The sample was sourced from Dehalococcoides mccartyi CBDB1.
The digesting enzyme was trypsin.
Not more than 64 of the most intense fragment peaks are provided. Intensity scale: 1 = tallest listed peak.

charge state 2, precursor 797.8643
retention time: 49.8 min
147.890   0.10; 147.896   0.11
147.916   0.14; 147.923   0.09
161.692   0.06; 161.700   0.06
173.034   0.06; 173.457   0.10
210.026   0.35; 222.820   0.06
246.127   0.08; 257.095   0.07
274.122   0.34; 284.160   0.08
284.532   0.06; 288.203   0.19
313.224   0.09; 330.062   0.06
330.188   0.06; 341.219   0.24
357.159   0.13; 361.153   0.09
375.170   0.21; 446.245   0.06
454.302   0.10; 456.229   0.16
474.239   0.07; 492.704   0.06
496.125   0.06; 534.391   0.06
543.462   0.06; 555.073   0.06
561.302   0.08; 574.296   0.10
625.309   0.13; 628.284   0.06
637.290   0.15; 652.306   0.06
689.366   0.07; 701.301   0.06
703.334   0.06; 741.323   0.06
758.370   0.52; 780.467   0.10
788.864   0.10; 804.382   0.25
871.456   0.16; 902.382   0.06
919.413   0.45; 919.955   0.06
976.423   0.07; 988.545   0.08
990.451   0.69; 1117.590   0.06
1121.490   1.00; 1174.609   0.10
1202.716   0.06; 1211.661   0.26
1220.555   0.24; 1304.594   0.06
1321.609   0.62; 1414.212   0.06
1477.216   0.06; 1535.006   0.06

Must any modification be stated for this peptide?
Yes. The peptide carries the following: carbamidomethylation on C2.

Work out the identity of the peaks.
m/z 1121.490: y10
m/z 990.451: y9
m/z 1321.609: y12
m/z 919.413: y8
m/z 274.122: b2
m/z 804.382: y7
m/z 1220.555: y11
m/z 375.170: b3
m/z 288.203: y2
m/z 456.229: b4-H2O
m/z 357.159: b3-H2O
m/z 788.864: parent-H2O++
m/z 574.296: y5
m/z 361.153: C(+57.02)TV internal
m/z 246.127: a2
m/z 474.239: b4
m/z 446.245: a4
m/z 652.306: y12-H2O++
m/z 703.334: y6
m/z 902.382: y8-NH3
m/z 741.323: y13++

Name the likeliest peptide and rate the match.
IC(+57.02)TVMADTENGDLR (0.99)